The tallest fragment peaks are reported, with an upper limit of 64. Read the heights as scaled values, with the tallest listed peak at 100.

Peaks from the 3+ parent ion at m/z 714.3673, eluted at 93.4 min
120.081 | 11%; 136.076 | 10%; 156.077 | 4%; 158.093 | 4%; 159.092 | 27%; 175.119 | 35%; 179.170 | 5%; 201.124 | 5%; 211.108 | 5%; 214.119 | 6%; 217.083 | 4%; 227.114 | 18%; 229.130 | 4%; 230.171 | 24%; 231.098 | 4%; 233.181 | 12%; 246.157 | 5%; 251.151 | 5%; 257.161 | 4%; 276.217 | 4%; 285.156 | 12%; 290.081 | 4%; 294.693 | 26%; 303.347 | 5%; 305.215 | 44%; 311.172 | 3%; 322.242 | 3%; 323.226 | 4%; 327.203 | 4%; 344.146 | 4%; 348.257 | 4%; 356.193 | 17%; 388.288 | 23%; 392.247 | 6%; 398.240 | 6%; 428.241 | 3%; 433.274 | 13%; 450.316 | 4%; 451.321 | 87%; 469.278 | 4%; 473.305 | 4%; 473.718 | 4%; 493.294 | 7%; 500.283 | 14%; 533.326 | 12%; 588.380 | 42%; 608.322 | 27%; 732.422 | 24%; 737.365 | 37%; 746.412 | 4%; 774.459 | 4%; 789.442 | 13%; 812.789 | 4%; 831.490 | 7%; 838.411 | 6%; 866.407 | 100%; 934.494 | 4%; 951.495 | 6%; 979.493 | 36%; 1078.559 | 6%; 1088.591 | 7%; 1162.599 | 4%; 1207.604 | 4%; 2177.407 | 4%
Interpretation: [TMTpro]-STDEEIVEC[Carbamidomethyl]WHK[TMTpro]
Probability correct: 99%
Formula: C81[13C]14H147N19[15N]4O30S; Error: +2.1 ppm; Share of listed intensity explained: 56%; Bond coverage: 11 of 11; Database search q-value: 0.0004; Protein match: Spectrin repeat containing nuclear envelope protein 1 (Syne1, A0ABK0LEP2); Observed mass: 2140.080 Da; Residues whose order the peaks leave open: none
Labelled peaks:
866.41  b(5)
451.32  y(1)
305.22  tag ion
588.38  y(2)
737.37  b(4)
979.49  b(6)
159.09  Imm-W
608.32  b(3)
294.69  y(2) 2+
493.29  b(2)
1078.56  b(7)
392.25  b(1)
838.41  a(5)
951.50  a(6)
1162.60  y(6)
290.08  int. EC[Carbamidomethyl]
1207.60  b(8)
774.46  y(3)
217.08  int. TD
934.49  y(4)

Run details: Species sampled: Rattus norvegicus. Conditions of this sample: material: whole brain. The protease used was trypsin. Instrument: Orbitrap Fusion; fragmentation: HCD.